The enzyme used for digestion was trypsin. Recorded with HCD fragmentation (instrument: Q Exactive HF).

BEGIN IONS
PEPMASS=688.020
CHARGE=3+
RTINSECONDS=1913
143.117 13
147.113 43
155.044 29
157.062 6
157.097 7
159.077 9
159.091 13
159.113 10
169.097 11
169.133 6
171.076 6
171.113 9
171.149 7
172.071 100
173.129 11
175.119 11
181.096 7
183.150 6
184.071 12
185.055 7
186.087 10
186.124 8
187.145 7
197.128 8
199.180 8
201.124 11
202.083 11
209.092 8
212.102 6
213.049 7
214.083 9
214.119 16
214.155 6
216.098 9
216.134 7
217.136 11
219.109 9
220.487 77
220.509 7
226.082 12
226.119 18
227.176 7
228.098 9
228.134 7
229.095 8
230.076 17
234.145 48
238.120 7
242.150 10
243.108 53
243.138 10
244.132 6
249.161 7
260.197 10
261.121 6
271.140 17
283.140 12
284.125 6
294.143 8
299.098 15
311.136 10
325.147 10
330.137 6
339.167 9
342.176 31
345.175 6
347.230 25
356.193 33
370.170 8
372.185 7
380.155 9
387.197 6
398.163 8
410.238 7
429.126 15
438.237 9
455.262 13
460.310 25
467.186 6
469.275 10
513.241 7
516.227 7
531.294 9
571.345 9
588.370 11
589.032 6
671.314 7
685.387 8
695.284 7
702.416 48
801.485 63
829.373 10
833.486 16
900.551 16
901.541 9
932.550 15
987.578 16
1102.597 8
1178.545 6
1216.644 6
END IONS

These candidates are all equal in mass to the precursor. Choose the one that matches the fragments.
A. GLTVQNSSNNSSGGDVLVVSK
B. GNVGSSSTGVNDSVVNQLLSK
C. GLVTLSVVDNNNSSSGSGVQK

Selected: B, GNVGSSSTGVNDSVVNQLLSK. Series b and y, matched ions: 3 for A, 13 for B and 5 for C.

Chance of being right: 0.99
Fragment assignments:
- 147.113: y(1)
- 155.044: b(2)-17
- 172.071: b(2)
- 216.134: y(2)-18
- 234.145: y(2)
- 271.140: b(3)
- 311.136: b(4)-17
- 342.176: internal VNQ
- 345.175: internal STGV
- 347.230: y(3)
- 356.193: internal NQL
- 372.185: internal TGVN
- 398.163: b(5)-17
- 455.262: internal VNQL
- 460.310: y(4)
- 469.275: internal NQLL
- 571.345: y(5)-17
- 588.370: y(5)
- 685.387: y(6)-17
- 702.416: y(6)
- 801.485: y(7)
- 829.373: b(10)-17
- 900.551: y(8)
- 987.578: y(9)
- 1102.597: y(10)
- 1216.644: y(11)